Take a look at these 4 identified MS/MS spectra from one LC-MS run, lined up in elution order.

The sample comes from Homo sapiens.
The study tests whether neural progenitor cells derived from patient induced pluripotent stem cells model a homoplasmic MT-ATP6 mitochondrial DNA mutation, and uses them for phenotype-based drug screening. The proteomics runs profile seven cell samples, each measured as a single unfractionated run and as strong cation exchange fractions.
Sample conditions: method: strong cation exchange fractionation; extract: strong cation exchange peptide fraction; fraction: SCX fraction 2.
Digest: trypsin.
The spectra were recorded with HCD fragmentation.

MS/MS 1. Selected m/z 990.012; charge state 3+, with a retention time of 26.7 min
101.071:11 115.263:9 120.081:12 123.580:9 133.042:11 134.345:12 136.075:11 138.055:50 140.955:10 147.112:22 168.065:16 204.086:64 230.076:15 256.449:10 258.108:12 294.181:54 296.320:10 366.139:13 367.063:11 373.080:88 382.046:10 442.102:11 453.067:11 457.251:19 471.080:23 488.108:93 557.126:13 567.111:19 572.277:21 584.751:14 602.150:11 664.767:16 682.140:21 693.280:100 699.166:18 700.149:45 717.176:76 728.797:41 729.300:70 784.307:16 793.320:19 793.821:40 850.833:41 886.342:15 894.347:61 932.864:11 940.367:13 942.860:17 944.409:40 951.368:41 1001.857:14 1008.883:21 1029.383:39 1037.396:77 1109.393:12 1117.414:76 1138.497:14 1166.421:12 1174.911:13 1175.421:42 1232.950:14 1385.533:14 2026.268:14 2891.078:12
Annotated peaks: 147.112: y1 +K, 294.181: y2 +F, 944.409: y8, 584.751: y10^2+ +SH, 664.767: y11^2+ +C[+57.0215], 693.280: y12^2+ +G, 728.797: y13^2+ +A, 793.320: y14^2+ +E, 850.833: y15^2+ +D, 894.347: y16^2+ +S, 951.368: y17^2+ +N, 1008.883: y18^2+ +D, 1037.396: y19^2+ +G, 1117.414: y20^2+ +C[+57.0215], 1174.911: y21^2+ +D, 784.307: y14-H2O^2+, 942.860: y17-NH3^2+, 373.080: b3-NH3, 488.108: b4-NH3, 602.150: b5-NH3, 717.176: b6-NH3, 133.042: a1, 230.076: DN internal, 258.108: EAG internal, 101.071: Q immonium, 120.081: F immonium, 729.300: y13^2+ M+1, 793.821: y14^2+ M+1, 1175.421: y21^2+ M+1
Assignment: C[+57.0215]DNDNDC[+57.0215]GDNSDEAGC[+57.0215]SHSC[+57.0215]SSTQFK as its M+1 isotope (highly likely)
Modified residues: carbamidomethylation on C1, carbamidomethylation on C7, carbamidomethylation on C16 and carbamidomethylation on C20
Elemental formula: C109H163N37O53S4
Matched intensity: 65%
From protein: Prolow-density lipoprotein receptor-related protein 1 (LRP1, Q07954)
Residues: 996-1021
Species: Homo sapiens

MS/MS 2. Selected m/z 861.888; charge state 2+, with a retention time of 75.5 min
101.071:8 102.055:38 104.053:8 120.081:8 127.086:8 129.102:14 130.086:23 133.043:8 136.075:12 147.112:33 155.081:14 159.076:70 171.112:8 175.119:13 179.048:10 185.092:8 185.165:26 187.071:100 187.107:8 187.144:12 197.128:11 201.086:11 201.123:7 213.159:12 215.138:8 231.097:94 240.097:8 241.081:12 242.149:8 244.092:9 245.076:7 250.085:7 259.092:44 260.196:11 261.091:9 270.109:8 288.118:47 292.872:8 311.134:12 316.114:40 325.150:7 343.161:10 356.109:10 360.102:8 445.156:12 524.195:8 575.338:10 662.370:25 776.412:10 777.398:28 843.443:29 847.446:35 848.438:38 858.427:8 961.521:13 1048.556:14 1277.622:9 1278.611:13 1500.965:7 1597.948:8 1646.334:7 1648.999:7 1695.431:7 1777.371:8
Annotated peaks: 147.112: y1 +K, 260.196: y2 +L, 575.338: y5 +SDL, 662.370: y6 +S, 777.398: y7 +N[+0.9840], 848.438: y8 +A, 961.521: y9 +L, 1048.556: y10 +S, 1278.611: y12 +DD, 187.071: b2 +DA, 316.114: b3 +E, 445.156: b4 +E, 129.102: y1-H2O, 130.086: y1-NH3, 159.076: a2, 288.118: a3, 201.086: AE internal, 201.123: SL internal, 231.097: EE-CO internal, 241.081: EE-H2O internal, 245.076: ED internal, 259.092: EE internal, 360.102: EDD internal, 102.055: E immonium
Assignment: DAEEDDSLAN[+0.9840]SSDLLK (highly likely)
Modified residues: deamidation on N10
Elemental formula: C69H111N17O34
Matched intensity: 63%
From protein: Proenkephalin-A (PENK, P01210)
Residues: 143-158
Species: Homo sapiens

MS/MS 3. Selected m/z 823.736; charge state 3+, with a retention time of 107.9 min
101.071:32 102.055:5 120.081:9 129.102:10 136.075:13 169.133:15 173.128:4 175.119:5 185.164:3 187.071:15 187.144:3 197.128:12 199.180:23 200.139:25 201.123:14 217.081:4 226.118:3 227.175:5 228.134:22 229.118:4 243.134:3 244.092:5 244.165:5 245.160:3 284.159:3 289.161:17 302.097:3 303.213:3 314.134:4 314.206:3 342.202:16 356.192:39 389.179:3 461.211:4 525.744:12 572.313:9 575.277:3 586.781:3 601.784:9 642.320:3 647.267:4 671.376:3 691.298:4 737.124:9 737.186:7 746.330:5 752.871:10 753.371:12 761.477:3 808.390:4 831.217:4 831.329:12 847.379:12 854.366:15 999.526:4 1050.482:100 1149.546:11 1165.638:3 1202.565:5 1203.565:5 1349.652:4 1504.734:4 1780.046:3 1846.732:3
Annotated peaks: 175.119: y1 +R, 289.161: y3 +GG, 461.211: y5 +GD, 691.298: y7 +TE, 854.366: y8 +Y, 1050.482: y10 +PV, 525.744: y10^2+, 1149.546: y11 +V, 575.277: y11^2+, 228.134: b2 +NL, 356.192: b3 +Q, 1202.565: b11-H2O, 200.139: a2, 169.133: VP-CO internal, 173.128: TV-CO internal, 187.071: EG internal, 197.128: VP internal, 201.123: TV internal, 217.081: DT internal, 226.118: QP internal, 302.097: EGD internal, 314.134: PDT internal, 101.071: Q immonium, 102.055: E immonium, 136.075: Y immonium, 1203.565: b11-H2O M+1
Assignment: NLQPDTSYTVTVVPVYTEGDGGR as its M+1 isotope (highly likely)
Modified residues: none
Elemental formula: C107H166N28O39
Matched intensity: 63%
From protein: Collagen alpha-1(XII) chain (COL12A1, Q99715)
Residues: 1902-1924
Species: Homo sapiens

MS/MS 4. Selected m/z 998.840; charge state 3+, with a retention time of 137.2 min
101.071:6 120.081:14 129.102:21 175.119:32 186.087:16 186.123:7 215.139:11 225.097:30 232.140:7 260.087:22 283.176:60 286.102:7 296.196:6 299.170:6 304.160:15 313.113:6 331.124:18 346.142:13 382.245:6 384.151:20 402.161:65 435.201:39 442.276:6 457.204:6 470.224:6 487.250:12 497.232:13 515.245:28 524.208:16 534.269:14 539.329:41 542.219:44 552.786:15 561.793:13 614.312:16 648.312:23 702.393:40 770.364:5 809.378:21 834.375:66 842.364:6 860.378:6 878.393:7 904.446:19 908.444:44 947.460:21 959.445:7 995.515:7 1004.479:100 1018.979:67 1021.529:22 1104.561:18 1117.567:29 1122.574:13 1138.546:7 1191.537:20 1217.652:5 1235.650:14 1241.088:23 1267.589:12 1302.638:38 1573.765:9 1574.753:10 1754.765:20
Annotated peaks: 175.119: y1 +R, 304.160: y2 +E, 435.201: y3 +M, 534.269: y4 +V, 648.312: y5 +N, 834.375: y7 +GE, 947.460: y8 +L, 1004.479: y9 +G, 1117.567: y10 +L, 1302.638: y12 +GQ, 1573.765: y15 +GDV, 225.097: b2 +SH, 542.219: b5 +STE, 809.378: b8 +PGL, 908.444: b9 +V, 1021.529: b10 +L, 1122.574: b11 +T, 561.793: b11^2+, 1235.650: b12 +L, 995.515: b20^2+, 614.312: y11-H2O^2+, 524.208: b5-H2O, 1104.561: b11-H2O, 552.786: b11-H2O^2+, 1217.652: b12-H2O, 186.087: GQ internal, 215.139: LT internal, 299.170: LGQ internal, 101.071: Q immonium
Assignment: SHSTEPGLVLTLGQGDVGQLGLGENVMER as its M+1 isotope (highly likely)
Modified residues: none
Elemental formula: C126H209N37O45S
Matched intensity: 53%
From protein: Regulator of chromosome condensation (RCC1, P18754)
Residues: 29-57
Species: Homo sapiens